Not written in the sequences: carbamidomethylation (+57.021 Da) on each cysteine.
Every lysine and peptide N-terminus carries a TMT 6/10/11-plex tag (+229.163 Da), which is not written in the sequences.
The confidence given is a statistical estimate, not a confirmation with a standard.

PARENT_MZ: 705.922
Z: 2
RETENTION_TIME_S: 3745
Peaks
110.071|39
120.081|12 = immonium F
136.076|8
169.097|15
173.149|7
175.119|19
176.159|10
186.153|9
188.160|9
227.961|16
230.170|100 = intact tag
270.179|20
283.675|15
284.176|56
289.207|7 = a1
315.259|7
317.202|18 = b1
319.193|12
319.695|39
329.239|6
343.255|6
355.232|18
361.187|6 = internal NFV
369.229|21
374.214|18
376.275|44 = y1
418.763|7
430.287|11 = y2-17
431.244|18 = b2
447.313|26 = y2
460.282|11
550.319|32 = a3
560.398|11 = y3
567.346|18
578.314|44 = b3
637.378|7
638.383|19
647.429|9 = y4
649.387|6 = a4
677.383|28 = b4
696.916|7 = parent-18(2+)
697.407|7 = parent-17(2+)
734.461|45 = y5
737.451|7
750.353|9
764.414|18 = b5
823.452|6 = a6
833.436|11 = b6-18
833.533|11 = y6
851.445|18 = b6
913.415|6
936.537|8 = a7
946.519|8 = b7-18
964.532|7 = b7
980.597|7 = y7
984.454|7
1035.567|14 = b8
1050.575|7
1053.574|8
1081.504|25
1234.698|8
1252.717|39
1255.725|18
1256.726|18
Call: SNFVSSLAK
ID confidence: near certain, 99%
Molecular formula: C58[13C]8H109N13[15N]2O18
Theoretical neutral mass: 1409.8284 Da
Order taken from the database: none

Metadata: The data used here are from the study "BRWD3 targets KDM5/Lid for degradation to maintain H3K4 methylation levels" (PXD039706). Source species: Drosophila melanogaster. Sample details: material: embryos; time: 18-24 h after egg laying; extract: anti-HA immunoprecipitation; mixed conditions: BRWD3-HA IP and Oregon-R control IP, 3 replicates each. Proteins were digested with trypsin. Acquisition: HCD on Orbitrap Fusion.